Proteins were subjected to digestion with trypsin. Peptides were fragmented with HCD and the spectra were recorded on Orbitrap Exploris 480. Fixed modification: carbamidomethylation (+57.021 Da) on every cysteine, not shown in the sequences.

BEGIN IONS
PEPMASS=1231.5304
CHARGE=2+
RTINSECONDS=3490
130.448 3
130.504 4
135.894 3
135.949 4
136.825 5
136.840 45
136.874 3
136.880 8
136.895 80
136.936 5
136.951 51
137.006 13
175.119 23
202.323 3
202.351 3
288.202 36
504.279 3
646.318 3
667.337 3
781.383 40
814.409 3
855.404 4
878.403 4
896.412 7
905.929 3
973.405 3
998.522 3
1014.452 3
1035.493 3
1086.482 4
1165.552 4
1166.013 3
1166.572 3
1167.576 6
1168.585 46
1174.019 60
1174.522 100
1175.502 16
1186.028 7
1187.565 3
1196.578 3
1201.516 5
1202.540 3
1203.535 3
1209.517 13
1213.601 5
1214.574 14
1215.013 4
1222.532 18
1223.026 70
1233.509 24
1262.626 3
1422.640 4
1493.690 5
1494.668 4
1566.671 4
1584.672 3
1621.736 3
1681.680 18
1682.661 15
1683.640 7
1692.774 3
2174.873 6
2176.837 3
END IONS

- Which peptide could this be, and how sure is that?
  DMTSGCTAQACNLRDNYSELR 0.99

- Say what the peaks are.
  175.12 = y1; 288.20 = y2; 504.28 = y4; 667.34 = y5; 781.38 = y6; 896.41 = y7; 855.40 = y14(2+); 905.93 = y15(2+); 1014.45 = y17(2+); 1174.02 = y20(2+); 1566.67 = b14; 1681.68 = b15; 2174.87 = b19; 878.40 = y7-H2O; 1035.49 = y8-NH3; 1262.63 = y10-NH3; 1422.64 = y11-NH3; 1493.69 = y12-NH3; 1621.74 = y13-NH3; 1692.77 = y14-NH3; 1222.53 = p-H2O(2+); 1223.03 = p-NH3(2+); 1174.52 = y20(2+) 13C

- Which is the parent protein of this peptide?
  thioredoxin-dependent peroxiredoxin (DWX27_03315, A0A412PG88, Bacteroides intestinalis), residues 39 to 59; the same sequence is also encoded elsewhere (other genes: 3).

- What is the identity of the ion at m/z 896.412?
  The peak at m/z 896.412 is the ion y7, which here means the last 7 residues (DNYSELR), charge 1+.

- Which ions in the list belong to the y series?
  y1, y2, y4, y5, y6, y7, y14, y15, y17 and y20.

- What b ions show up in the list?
  b14, b15 and b19.